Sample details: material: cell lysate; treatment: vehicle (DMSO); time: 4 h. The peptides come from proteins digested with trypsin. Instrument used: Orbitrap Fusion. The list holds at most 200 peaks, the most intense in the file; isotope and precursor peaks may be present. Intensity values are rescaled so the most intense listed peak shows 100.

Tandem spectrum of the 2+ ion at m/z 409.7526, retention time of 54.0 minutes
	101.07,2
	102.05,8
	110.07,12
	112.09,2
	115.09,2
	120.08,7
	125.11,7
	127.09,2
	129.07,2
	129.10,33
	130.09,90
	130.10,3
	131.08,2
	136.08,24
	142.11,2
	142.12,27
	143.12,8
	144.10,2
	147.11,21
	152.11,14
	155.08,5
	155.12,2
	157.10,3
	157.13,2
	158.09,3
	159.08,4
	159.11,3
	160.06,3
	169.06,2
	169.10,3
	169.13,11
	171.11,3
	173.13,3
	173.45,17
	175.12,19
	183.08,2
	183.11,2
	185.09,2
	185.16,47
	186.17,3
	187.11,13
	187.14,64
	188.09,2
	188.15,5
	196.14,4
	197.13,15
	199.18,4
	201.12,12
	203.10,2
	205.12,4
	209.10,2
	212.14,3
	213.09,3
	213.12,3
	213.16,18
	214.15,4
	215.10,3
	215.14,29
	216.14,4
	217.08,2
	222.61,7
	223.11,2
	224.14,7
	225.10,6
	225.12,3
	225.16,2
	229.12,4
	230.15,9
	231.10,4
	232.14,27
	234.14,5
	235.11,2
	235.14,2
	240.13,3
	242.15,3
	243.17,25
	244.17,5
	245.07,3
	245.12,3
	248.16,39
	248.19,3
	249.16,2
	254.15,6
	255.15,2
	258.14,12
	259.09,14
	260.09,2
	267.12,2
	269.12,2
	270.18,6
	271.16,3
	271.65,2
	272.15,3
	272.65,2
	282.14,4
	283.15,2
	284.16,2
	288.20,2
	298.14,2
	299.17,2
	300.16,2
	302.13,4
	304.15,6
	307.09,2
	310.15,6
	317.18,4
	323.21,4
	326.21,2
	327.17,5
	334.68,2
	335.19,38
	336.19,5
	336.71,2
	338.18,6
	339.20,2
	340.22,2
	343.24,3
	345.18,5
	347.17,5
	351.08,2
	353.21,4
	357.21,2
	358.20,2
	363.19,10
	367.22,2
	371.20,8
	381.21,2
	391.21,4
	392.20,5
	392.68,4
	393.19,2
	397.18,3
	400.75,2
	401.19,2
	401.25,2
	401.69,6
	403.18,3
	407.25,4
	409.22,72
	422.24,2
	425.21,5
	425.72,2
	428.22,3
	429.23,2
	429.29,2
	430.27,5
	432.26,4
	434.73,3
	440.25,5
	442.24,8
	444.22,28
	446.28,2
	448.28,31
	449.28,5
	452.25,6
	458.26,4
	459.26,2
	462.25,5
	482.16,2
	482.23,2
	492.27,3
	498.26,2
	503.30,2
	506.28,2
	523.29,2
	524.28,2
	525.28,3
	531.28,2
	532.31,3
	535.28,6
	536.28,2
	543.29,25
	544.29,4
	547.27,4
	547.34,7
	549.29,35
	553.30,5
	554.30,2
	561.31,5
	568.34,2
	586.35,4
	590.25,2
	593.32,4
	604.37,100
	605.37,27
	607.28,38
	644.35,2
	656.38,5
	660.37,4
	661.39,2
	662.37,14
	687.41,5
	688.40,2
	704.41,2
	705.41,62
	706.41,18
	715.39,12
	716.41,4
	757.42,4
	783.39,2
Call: LTGVLSTK, 0.99
Mods: none | Monoisotopic mass: 817.4909 Da | Precursor error: -0.3 ppm | Matched intensity: 46% | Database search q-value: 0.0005 | Neutral mass: 817.491 Da | Residues whose order the peaks leave open: none
Matched peaks:
  147.11 y1+ +K
  248.16 y2+ +T
  335.19 y3+ +S
  448.28 y4+ +L
  547.34 y5+ +V
  604.37 y6+ +G
  705.41 y7+ +T
  215.14 b2+ +LT
  129.10 y1-H2O+
  130.09 y1-NH3+
  230.15 y2-H2O+
  317.18 y3-H2O+
  430.27 y4-H2O+
  586.35 y6-H2O+
  687.41 y7-H2O+
  197.13 b2-H2O+
  254.15 b3-H2O+
  187.14 a2+
  244.17 a3+
  400.75 p-H2O++
  131.08 internal TG-CO
  157.10 internal GV
  159.08 internal TG
  173.13 internal LS-CO
  183.11 internal LS-H2O
  185.16 internal VL-CO
  201.12 internal LS
  213.16 internal VL
  240.13 internal TGV-H2O
  258.14 internal TGV
  270.18 internal GVL
  357.21 internal GVLS
  130.10 y1-H2O+ isotope
  186.17 internal VL-CO isotope
  188.15 a2+ isotope
  216.14 b2+ isotope
  249.16 y2+ isotope
  255.15 b3-H2O+ isotope
  336.19 y3+ isotope
  449.28 y4+ isotope
  605.37 y6+ isotope
  706.41 y7+ isotope